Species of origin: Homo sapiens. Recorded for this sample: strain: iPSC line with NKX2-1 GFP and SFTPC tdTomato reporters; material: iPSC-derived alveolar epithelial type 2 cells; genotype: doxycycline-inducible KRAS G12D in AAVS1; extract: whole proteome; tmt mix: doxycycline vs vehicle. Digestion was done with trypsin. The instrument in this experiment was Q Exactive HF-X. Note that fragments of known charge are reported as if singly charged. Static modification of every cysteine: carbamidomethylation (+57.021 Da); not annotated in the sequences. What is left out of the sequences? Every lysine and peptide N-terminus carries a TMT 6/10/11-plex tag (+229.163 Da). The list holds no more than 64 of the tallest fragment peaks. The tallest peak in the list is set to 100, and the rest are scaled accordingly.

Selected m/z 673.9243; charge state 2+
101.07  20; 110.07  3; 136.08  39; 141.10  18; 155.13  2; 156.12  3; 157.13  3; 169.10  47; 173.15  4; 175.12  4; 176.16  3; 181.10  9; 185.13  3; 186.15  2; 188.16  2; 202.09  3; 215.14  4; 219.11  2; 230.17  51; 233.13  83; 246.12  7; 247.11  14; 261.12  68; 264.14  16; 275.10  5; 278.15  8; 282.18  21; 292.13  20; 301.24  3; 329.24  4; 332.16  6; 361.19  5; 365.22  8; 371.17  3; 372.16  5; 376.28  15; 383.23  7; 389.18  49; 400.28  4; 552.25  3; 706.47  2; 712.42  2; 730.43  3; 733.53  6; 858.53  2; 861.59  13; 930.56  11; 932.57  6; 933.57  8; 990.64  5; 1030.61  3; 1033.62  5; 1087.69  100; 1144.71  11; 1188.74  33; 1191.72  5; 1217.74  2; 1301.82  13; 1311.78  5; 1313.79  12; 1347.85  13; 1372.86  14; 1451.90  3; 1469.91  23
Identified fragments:
376.28: y1+ +K
329.24: b1+ +V
400.28: b2+ +A
730.43: y5-NH3+
930.56: y7-NH3+
301.24: a1+
101.07: Q immonium
230.17: whole tag
Leading candidate: VALSAATQK
Confidence in the match: fairly confident, 90%
Modifications: only the fixed ones
Formula: C54[13C]8H109N13[15N]2O17
Calculated mass: 1345.8335 Da
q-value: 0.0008